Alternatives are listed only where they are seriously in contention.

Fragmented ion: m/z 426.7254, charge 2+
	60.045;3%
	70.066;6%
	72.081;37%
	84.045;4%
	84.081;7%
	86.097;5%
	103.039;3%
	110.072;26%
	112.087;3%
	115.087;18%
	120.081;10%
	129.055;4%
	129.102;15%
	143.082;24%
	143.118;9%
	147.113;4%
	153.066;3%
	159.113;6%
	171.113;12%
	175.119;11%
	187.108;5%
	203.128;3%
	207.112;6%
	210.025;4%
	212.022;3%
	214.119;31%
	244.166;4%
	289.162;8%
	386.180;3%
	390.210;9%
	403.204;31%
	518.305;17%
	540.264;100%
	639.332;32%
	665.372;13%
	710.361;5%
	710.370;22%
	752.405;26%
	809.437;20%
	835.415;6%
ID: [+43.0058]-VAVHNGGR
Probability: 0.85
Modified residues: carbamylation on the N-terminus | Calculated mass: 851.4362 Da | Mass error: +0.1 ppm | Matched intensity: 66% | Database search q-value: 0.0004 | Protein: Large ribosomal subunit protein uL6A (RPL9A, P05738) | Protein positions: 55-62 | Organism: Saccharomyces cerevisiae | Observed mass: 851.436 Da | Order taken from the database: none
Ions assigned:
  72.08 immonium V
  110.07 immonium H
  112.09 immonium R-NH3
  115.09 a1
  143.08 b1
  143.12 int(AV-CO)
  171.11 int(AV)
  175.12 y1
  214.12 b2
  289.16 y3
  386.18 y4-NH3
  403.20 y4
  540.26 y5
  639.33 y6
  710.37 y7

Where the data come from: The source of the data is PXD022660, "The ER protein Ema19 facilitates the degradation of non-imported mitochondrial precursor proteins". Organisms in this study: Chlamydomonas reinhardtii and Saccharomyces cerevisiae. Sample conditions: material: cell lysate; medium: full medium with 2% glucose; extract: GFP-Trap co-immunoprecipitation, on-bead tryptic digest. Digestion enzyme: trypsin. Recorded on Q Exactive HF. Fragments with a clear isotope pattern were recalculated as singly charged ions.